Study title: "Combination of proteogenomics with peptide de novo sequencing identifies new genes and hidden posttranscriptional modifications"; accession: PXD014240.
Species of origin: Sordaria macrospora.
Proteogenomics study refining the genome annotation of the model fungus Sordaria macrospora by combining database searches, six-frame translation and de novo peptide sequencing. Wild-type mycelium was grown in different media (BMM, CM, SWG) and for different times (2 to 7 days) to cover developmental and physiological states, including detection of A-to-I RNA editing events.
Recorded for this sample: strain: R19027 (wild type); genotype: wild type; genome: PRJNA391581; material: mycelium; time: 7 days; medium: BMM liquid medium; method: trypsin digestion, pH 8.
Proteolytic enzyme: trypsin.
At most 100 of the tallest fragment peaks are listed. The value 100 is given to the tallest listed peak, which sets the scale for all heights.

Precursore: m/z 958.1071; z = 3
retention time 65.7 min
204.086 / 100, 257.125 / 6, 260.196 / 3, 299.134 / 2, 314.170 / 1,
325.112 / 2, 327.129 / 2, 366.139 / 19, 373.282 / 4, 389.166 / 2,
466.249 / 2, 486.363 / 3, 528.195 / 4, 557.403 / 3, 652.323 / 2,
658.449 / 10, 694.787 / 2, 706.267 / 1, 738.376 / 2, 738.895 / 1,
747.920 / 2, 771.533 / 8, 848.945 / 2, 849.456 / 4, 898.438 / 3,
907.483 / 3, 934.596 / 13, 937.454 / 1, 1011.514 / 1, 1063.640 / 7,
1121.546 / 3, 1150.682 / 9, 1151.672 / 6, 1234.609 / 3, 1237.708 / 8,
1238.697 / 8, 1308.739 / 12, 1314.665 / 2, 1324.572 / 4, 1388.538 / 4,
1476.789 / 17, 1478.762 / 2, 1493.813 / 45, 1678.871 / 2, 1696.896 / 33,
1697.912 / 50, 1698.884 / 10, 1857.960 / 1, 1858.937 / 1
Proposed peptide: AN(+1378.48)ASSEYLTALLIK [0.90]
Mods: an N-glycan of composition HexNAc2Hex6 on N2
Precursor error: +3.5 ppm
From protein: Alkaline phosphatase (SMACR_01952, A0A8S8ZLL2)
Residues: 422-435
Taxon: Sordaria macrospora
Residues whose order the peaks leave open: A1-N2, I13-K14
Ions assigned: 204.086 = oxonium HexNAc; 257.125 = b3; 260.196 = y2; 327.129 = b4-NH3; 366.139 = oxonium HexHexNAc; 373.282 = y3; 486.363 = y4; 528.195 = oxonium Hex2HexNAc; 557.403 = y5; 658.449 = y6; 706.267 = b7-NH3; 771.533 = y7; 934.596 = y8; 1063.640 = y9; 1121.546 = b11; 1237.708 = y11; 1308.739 = y12; 1493.813 = Y0; 1696.896 = Y1; 1697.912 = Y1 isotope